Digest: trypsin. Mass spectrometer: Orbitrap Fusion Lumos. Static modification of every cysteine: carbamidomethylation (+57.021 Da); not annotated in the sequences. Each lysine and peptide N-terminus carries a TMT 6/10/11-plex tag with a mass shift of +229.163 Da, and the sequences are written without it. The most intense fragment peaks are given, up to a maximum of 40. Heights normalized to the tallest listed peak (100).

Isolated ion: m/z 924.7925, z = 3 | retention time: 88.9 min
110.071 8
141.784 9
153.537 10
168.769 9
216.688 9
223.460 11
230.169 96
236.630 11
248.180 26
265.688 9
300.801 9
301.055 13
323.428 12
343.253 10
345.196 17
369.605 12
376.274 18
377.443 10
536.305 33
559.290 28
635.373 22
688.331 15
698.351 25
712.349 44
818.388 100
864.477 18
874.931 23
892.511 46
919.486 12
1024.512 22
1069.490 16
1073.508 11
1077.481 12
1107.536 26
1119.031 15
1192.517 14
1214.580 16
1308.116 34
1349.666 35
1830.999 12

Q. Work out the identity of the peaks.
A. {"376.274": "y1 +K", "536.305": "y2 +C", "635.373": "y3 +V", "864.477": "y6 +GTA", "1024.512": "y7 +C", "1349.666": "y10 +PDI", "919.486": "y12^2+ +MK", "1107.536": "y15^2+ +ECS", "1214.580": "y17^2+ +VD", "345.196": "b1 +D", "559.290": "b3 +VD", "688.331": "b4 +E", "712.349": "b8^2+", "818.388": "b10^2+ +PD", "874.931": "b11^2+ +I", "1069.490": "b15^2+", "1119.031": "b16^2+ +V", "230.169": "tag ion"}

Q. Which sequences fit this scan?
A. DVDECSMKPDICGTAVCK, probability 99%

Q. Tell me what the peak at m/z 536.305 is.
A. m/z 536.305 represents y2, namely the last 2 residues (CK), charge 1+.

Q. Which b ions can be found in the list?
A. b1, b3, b4, b8, b10, b11, b15 and b16.

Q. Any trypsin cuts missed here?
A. No missed cleavages.

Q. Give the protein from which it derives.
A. Vitamin K-dependent protein S (PROS1, A0ABI7XN73), residues 243 to 260.